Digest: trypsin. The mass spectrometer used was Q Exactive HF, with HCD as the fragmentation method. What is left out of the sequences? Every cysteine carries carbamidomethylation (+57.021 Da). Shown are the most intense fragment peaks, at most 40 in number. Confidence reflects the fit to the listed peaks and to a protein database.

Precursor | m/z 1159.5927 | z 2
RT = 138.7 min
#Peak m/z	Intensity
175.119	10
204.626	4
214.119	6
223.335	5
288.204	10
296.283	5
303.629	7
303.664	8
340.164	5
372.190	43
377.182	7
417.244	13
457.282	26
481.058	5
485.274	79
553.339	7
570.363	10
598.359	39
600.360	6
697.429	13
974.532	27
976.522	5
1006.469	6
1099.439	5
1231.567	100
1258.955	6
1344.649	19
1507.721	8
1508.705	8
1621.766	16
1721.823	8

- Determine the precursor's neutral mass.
  With 1.00728 as the proton mass, (m/z − 1.00728) × 2 = 2317.171 Da.

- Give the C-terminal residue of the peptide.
  R (arginine).

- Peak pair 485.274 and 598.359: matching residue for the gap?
  Between the peaks lies a gap of 113.085, matching leucine or isoleucine (L/I), for which the residue mass is 113.084.

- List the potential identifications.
  - RTNLIVNYLPQNMTQDELR - secure

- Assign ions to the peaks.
  175.12 [y1]; 214.12 [internal-VN]; 288.20 [y2]; 377.18 [internal-VNY]; 417.24 [y3]; 485.27 [b4]; 598.36 [b5]; 697.43 [b6]; 974.53 [b8]; 1006.47 [y8]; 1231.57 [y10]; 1344.65 [y11]; 1507.72 [y12]; 1621.77 [y13]

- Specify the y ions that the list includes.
  y1, y2, y3, y8, y10, y11, y12 and y13.